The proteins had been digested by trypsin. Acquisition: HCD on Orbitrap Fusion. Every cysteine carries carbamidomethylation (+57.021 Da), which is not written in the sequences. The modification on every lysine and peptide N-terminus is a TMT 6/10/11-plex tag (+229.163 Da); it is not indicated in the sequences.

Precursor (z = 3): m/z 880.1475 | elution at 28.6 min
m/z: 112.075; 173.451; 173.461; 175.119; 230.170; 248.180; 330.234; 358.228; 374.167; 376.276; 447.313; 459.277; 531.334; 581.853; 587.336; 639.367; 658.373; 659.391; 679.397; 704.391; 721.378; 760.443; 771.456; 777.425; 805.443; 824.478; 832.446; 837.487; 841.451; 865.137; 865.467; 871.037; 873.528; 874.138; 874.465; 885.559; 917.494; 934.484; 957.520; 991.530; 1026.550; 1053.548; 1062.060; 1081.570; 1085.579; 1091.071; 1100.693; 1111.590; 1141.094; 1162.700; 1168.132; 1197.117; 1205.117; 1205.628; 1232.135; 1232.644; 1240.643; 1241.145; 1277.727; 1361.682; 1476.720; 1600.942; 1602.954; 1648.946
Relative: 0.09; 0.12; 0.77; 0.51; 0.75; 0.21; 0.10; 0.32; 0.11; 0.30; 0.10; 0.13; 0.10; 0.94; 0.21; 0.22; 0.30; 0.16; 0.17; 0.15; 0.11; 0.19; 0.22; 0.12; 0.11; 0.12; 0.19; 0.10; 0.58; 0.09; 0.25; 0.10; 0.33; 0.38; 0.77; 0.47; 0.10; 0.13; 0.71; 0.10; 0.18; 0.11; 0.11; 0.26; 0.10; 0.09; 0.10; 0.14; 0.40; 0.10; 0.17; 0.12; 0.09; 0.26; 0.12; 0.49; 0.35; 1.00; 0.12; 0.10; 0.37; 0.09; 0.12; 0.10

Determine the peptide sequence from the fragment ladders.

The neutral mass calculated from the precursor m/z 880.1475 and charge 3+ is 2637.421 Da.

y series read C-terminus first; origin at water plus a proton (19.018):
y1 175.119: +156.101 = R
y(n) 704.391: +529.272 = a gap that this step does not resolve
y(n) 805.443: +101.052 = T
y(n) 1162.700: +357.257 = K(+229.16)
y(n) 1277.727: +115.027 = D
Step from the final y ion to the whole peptide (MH+): 1360.70 = a gap that this step does not resolve

Beginning at a proton (1.007), read the b ions from the N-terminus:
b1 358.228: +357.221 = Q with the terminal +229.16
b2 459.277: +101.049 = T
b3 587.336: +128.059 = Q
b4 658.373: +71.037 = A
b5 771.456: +113.083 = L/I
b(n) 957.520: +186.064 = a gap that may be W, or A + D, or E + G (this step gives no order)
b(n) 1085.579: +128.059 = Q
b(n) 1232.644: +147.065 = F
b(n) 1361.682: +129.038 = E
b(n) 1476.720: +115.038 = D

Sequence with mass gaps: QTQAL{186.064}QFEDKT{529.272}R. Read L as L or I.

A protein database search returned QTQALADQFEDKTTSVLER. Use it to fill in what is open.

Gap 186.064 -> AD (186.064)
Gap 529.272 -> TSVLE (529.275)
Calculated mass 2637.402 Da; observed 2637.421 Da.

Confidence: fairly confident
Fragment ions:
175.12 → y(1)
230.17 → cleaved tag
330.23 → a(1)
358.23 → b(1)
459.28 → b(2)
581.85 → y(8)++
587.34 → b(3)
639.37 → y(9)++
658.37 → b(4)
704.39 → y(6)
771.46 → b(5)
777.43 → y(11)++
805.44 → y(7)
824.48 → b(6)-H2O
832.45 → y(12)-H2O++
841.45 → y(12)++
874.14 → p-H2O+++
874.47 → p-NH3+++
917.49 → b(12)++
934.48 → y(14)++
957.52 → b(7)
1026.55 → y(16)++
1053.55 → b(15)-NH3++
1062.06 → b(15)++
1081.57 → y(17)-H2O++
1085.58 → b(8)
1111.59 → b(16)++
1141.09 → y(18)++
1162.70 → y(8)
1168.13 → b(17)++
1232.64 → b(9)
1277.73 → y(9)
1361.68 → b(10)
1476.72 → b(11)